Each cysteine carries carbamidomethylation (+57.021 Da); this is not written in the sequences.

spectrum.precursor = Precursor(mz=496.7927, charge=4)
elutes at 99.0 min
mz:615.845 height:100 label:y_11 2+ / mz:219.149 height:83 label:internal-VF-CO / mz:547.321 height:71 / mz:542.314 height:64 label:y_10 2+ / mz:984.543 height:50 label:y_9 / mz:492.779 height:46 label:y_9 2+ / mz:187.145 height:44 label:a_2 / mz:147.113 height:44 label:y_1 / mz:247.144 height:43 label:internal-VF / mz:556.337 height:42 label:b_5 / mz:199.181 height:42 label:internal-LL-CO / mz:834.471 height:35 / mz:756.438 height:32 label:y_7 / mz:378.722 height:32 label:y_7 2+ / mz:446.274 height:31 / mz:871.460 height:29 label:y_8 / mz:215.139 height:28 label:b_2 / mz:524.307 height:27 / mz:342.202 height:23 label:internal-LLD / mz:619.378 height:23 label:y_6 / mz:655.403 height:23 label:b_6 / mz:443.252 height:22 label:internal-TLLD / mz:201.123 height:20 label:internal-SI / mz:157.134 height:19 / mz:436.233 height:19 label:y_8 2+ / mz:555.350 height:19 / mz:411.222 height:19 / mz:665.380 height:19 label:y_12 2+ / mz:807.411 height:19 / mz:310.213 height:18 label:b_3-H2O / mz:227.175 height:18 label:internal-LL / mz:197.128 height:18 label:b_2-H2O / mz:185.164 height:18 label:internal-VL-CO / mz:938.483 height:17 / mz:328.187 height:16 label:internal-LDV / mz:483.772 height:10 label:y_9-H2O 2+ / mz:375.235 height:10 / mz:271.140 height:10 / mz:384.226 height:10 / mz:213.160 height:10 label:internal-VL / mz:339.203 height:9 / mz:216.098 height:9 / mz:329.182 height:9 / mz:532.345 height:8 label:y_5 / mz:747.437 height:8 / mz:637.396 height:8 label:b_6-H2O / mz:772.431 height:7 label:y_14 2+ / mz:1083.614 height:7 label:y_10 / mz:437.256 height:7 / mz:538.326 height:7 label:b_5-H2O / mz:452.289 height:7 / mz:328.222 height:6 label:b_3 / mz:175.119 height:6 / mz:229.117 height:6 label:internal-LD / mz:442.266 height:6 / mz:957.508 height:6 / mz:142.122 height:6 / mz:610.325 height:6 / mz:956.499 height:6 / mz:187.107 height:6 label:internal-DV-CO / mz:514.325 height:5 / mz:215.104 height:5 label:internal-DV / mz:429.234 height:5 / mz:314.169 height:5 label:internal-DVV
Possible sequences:
1. ITLLDVVFVLDHSGSIKK, 99%
Mods: none | Calculated monoisotopic mass: 1983.1405 Da | Share of listed intensity explained: 72% | Bonds covered: 13 of 17 | Protein: Collagen alpha-5(VI) chain (COL6A5, A8TX70) | Neutral mass: 1983.142 Da

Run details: The sample analysed here came from Homo sapiens. Conditions of this sample: material: lung tissue; clinical group: adjacent non-malignant lung tissue; method: nanoLC-MS/MS, Q Exactive Plus, data-dependent, label-free. For digestion, trypsin was used. Fragmentation was done with HCD.